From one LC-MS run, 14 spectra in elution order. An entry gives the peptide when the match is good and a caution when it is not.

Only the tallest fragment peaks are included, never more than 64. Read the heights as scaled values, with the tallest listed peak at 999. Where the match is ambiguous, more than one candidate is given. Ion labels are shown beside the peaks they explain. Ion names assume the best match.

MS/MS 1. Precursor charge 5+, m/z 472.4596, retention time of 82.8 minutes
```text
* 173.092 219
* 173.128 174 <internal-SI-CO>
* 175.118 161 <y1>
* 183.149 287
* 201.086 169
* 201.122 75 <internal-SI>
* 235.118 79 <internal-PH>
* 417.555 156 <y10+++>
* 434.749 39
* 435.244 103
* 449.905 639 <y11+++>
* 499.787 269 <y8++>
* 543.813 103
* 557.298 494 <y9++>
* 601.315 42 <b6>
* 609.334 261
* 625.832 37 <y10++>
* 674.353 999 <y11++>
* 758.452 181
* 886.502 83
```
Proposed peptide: IASITDVTPIPHN[Deamidated]GC[Carbamidomethyl]RPPKKR - probable
Modified residues: deamidation on N13 and carbamidomethylation on C15 | Molecular formula: C102H172N32O30S | Mass error: -0.9 ppm | Explained intensity: 68%

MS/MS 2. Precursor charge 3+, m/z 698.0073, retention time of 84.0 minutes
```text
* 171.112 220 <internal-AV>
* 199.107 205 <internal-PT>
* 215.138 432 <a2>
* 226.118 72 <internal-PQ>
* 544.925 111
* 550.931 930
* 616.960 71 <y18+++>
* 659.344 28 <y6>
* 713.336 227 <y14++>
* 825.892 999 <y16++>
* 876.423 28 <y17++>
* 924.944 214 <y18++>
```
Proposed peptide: EIPTPQGAVEGDHTSPTQAR at M+1 - probable
Modified residues: none | Molecular formula: C87H139N27O33 | Explained intensity: 71%

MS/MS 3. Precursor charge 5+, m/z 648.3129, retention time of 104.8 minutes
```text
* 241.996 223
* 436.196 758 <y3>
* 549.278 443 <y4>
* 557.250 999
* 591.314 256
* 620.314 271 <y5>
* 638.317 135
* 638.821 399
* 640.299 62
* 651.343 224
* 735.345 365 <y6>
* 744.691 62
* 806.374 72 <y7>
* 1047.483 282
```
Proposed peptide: SITPLANRPHDHSHC[Carbamidomethyl]VHSALAEADALC[Carbamidomethyl]TR at M+1 - possible or SITPLAN[Deamidated]RPHDHSHC[Carbamidomethyl]VHSALAEADALC[Carbamidomethyl]TR - unlikely
A deamidated peptide is hard to tell from a heavier isotope of the unmodified one.

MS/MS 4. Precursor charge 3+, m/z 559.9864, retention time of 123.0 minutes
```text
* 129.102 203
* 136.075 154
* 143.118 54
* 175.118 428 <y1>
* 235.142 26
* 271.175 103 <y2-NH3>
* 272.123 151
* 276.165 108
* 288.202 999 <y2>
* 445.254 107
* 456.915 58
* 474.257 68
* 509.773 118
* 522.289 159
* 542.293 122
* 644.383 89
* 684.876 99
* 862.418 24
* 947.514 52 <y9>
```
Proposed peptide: KSTLELGGADAFVVLR at M+2 - possible

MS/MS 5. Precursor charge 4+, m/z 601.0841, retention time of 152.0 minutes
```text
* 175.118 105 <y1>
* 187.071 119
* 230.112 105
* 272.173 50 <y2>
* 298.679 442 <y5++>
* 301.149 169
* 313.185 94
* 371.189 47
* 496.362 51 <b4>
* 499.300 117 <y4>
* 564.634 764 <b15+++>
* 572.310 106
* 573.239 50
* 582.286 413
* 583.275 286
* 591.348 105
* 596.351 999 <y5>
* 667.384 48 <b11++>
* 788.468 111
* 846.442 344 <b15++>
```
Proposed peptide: RLLLKVENVMHAGDDLPQVPR at M+1 - probable
Modified residues: none | Molecular formula: C105H178N32O30S | Explained intensity: 65%

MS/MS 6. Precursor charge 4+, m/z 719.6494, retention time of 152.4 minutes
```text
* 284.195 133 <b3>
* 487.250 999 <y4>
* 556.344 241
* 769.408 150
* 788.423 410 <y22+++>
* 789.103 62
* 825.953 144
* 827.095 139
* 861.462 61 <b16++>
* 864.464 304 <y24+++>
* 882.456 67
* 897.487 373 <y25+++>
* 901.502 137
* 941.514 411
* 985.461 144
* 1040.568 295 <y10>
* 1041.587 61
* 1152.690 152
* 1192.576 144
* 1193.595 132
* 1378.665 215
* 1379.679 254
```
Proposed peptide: ALVIDIRPAKEYSAGHIVGAVNIPQDK at M+1 - probable
Modified residues: none | Molecular formula: C129H212N36O38 | Explained intensity: 51%

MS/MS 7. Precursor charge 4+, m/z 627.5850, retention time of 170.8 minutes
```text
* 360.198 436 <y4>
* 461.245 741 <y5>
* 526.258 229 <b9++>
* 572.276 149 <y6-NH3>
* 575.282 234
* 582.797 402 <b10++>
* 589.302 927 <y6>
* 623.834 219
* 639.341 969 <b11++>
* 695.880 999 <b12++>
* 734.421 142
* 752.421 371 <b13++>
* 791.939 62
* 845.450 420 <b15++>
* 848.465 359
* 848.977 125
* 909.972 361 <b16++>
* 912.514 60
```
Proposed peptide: LRALC[Carbamidomethyl]DQHGILLIADEVQTGAGR at M+1 - probable
Modified residues: carbamidomethylation on C5 | Molecular formula: C106H180N34O34S | Explained intensity: 83%

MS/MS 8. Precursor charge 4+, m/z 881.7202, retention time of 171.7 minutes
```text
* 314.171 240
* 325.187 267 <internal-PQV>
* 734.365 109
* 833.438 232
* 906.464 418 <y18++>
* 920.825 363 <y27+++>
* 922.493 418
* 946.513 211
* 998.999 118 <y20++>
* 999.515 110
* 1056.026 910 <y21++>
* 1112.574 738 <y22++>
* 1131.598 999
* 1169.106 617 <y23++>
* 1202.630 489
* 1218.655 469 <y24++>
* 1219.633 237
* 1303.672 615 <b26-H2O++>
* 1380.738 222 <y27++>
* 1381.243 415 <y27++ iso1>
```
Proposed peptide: YTVGLTQPQVVIINNAGTAHVGEFGGPDKIVEAK at M+1 - possible

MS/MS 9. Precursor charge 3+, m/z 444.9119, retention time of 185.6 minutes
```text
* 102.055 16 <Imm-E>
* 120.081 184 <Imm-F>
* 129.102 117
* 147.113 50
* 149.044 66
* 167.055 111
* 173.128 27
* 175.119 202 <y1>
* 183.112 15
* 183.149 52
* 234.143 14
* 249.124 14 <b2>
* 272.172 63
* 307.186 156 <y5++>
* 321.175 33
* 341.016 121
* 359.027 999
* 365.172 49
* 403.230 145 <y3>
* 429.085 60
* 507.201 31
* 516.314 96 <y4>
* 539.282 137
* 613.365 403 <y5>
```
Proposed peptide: FTEEVLPLLDR at M+1 - confident
Modified residues: none | Molecular formula: C61H98N14O19 | Explained intensity: 38%

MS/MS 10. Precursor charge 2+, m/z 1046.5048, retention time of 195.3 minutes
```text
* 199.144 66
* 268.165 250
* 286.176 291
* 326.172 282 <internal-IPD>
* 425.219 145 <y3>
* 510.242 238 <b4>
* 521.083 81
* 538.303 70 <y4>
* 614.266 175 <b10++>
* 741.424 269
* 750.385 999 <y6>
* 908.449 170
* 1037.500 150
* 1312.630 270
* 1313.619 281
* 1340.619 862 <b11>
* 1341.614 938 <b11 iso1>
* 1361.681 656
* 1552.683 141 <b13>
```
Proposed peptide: RTHDMNTANWIPDLFMK at M+2 - probable
Modified residues: none | Molecular formula: C92H140N26O26S2 | Explained intensity: 61%

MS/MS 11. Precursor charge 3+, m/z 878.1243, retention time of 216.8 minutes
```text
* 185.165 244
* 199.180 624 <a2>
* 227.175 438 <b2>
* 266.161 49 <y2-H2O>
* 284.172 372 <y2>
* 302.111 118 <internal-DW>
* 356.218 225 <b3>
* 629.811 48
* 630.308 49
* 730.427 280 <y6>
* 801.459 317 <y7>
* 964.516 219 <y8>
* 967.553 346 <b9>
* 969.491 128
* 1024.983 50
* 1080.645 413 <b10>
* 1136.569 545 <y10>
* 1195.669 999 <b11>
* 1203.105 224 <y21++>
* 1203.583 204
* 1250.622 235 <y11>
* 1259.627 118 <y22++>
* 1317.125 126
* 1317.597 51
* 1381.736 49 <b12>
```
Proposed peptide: ILELDRGGLIDWNGDYASFLVHK at M+1 - confident
Modified residues: none | Molecular formula: C121H183N31O35 | Explained intensity: 86%

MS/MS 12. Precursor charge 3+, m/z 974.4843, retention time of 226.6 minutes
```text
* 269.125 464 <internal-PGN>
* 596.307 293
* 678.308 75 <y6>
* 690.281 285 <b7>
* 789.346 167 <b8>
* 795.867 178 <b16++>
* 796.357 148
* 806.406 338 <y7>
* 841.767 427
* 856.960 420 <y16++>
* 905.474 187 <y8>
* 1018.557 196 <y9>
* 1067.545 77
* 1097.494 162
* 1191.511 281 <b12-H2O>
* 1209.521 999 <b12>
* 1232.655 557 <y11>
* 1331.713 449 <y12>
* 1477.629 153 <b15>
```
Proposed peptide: Q[Ammonia-loss]ATDPGHVSTTMPGNIVDVLVKEGDMVK - unlikely

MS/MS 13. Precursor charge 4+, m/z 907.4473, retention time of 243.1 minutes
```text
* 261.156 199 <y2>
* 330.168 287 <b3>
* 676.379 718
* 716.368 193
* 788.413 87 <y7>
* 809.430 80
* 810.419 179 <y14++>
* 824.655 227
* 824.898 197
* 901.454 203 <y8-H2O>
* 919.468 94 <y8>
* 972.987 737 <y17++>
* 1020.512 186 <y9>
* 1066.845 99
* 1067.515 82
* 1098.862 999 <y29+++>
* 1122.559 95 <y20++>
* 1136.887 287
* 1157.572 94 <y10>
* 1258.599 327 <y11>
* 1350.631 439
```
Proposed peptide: SELPSYVEMSEKGEIPLDTFITHTMGLEDINK at M+3 - likely or SELPSYVEM[Oxidation]AEKGEIPLDTFITHTMGLEDINK at M+3 - unlikely
Different peptides fit this precursor.

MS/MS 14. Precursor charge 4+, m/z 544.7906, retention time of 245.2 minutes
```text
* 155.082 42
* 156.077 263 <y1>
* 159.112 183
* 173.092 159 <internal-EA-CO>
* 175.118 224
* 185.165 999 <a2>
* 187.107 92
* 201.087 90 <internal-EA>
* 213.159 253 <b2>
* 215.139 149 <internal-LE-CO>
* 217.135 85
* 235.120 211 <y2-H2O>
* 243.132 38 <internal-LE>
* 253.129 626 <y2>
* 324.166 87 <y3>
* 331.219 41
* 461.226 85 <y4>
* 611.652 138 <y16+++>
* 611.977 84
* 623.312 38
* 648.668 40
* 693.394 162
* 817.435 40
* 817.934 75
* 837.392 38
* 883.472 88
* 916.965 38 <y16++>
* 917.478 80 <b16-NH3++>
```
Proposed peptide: VLEAENLLRELASQFHAPH at M+2 - probable
Modified residues: none | Molecular formula: C97H152N28O29 | Explained intensity: 72%

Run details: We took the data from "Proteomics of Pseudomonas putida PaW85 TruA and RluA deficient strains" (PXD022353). Organism(s): Pseudomonas putida KT2440. The sample: strain: PaW85 (KT2440 isogenic); material: whole cells; genotype: rluA deletion; medium: M9 glucose + casamino acids; time: mid-log phase. Proteins were subjected to digestion with trypsin. Spectra from LTQ Orbitrap XL.